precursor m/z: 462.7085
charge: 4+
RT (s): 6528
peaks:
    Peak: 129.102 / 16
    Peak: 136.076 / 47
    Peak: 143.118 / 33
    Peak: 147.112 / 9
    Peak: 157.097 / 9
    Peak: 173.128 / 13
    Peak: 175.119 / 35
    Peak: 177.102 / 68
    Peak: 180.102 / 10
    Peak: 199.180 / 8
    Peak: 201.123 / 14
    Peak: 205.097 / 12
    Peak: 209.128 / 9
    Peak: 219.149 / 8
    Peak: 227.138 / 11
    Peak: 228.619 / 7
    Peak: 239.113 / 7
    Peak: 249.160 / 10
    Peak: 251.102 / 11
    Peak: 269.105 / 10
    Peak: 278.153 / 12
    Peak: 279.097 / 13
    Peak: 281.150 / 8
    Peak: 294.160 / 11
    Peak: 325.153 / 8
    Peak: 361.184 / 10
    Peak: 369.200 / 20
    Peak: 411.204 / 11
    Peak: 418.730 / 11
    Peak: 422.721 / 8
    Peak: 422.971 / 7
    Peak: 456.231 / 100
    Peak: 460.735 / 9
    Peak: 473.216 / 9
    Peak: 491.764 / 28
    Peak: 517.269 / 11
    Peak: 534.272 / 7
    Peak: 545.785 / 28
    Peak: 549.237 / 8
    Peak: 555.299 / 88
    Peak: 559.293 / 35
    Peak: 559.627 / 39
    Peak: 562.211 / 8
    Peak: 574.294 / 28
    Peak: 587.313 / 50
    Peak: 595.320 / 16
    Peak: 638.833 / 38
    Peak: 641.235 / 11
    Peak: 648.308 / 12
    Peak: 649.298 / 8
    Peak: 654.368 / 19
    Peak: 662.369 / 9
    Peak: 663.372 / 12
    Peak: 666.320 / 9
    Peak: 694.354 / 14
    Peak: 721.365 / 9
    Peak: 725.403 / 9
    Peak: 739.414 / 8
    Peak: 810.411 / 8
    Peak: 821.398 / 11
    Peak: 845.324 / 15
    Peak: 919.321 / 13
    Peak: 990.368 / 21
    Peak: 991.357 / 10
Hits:
* GFMHQEDYDAVVSGHR, 0.99
PTMs: none | Elemental formula: C79H114N24O26S | Calculated mass: 1846.8057 Da | Mass error: -0.4 ppm | Explained intensity: 43% | Measured neutral mass: 1846.805 Da | Residues the ladder does not order: G1-F2, M3-D7, Y8-D9, G14-H15
Peak labels: y1 at 175.12 | y3 at 369.20 | y4 at 456.23 | y4 2+ at 228.62 | y5 at 555.30 | y5 2+ at 278.15 | y6 at 654.37 | y7 at 725.40 | b2 at 205.10 | b7 at 845.32 | b9 2+ at 562.21 | b8-H2O at 990.37 | b8-NH3 at 991.36 | a2 at 177.10 | int(DY-CO) at 251.10 | int(MH) at 269.11 | int(DY) at 279.10 | imm. Y at 136.08

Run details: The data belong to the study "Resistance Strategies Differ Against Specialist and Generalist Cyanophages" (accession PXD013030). Peptides were generated by digestion with trypsin. The measurements used Q Exactive as the mass spectrometer and HCD for fragmentation.